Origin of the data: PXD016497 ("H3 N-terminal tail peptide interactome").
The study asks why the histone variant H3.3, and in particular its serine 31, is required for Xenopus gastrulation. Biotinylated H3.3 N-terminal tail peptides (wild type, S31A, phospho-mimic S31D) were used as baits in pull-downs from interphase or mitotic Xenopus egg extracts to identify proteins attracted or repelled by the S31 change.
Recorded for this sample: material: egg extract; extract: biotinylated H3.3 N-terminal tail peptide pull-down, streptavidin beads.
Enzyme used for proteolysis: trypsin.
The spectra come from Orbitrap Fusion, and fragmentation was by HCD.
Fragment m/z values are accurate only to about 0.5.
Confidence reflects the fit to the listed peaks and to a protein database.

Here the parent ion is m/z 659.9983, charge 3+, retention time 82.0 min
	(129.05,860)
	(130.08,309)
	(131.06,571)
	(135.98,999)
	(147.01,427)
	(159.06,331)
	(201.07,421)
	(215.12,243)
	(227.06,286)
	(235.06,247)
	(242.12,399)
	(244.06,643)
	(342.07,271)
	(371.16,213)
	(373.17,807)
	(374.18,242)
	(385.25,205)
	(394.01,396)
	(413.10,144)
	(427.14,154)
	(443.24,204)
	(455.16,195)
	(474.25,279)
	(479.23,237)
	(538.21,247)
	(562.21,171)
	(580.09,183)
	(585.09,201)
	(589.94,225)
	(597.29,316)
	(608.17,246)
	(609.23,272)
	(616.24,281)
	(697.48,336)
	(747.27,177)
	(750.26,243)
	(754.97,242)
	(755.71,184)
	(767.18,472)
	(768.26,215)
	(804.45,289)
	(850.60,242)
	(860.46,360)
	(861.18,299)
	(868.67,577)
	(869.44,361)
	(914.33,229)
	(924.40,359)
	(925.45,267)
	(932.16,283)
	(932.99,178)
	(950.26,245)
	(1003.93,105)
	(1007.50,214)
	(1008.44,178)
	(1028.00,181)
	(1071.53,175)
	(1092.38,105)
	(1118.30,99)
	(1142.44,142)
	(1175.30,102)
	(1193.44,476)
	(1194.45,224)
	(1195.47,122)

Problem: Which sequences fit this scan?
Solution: LQEVDSIWKEFETPEK
Assignment confidence: 99%

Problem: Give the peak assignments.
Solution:
- y1-H2O, 129.05
- y1, 147.01
- imm(W), 159.06
- b2, 242.12
- b3, 371.16
- y3, 373.17
- y3 iso1, 374.18
- y4, 474.25
- y9++, 597.29
- y11++, 697.48
- y6, 750.26
- y12++, 754.97
- y13++, 804.45
- y14++, 868.67
- y8, 1007.50
- y9, 1193.44
- y9 iso1, 1194.45